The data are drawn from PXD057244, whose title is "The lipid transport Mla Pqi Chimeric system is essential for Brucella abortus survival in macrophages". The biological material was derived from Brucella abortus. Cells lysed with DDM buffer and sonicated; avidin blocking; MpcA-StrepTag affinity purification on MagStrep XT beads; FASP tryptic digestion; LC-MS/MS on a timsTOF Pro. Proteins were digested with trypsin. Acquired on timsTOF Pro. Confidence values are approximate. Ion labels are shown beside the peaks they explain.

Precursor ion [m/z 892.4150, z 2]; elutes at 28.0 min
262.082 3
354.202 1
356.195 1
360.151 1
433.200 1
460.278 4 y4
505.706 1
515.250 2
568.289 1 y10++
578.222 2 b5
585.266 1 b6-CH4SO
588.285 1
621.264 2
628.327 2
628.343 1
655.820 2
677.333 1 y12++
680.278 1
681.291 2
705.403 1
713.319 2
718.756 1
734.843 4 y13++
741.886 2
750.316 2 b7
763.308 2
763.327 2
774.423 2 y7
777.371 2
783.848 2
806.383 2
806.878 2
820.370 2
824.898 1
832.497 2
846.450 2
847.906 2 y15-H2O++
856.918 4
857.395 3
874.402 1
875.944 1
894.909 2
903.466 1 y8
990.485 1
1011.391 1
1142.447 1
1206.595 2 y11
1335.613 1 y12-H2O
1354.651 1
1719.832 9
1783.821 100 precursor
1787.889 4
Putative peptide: APFDM[+15.9949]ATMEADKEAIK
Match confidence: highly likely, 90%
Other candidates: none found
Elemental formula: C76H122N18O27S2
Error: -0.8 ppm
Explained intensity: 62%
Cleavages seen: 8 of 15
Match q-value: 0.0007
Organism: Brucella abortus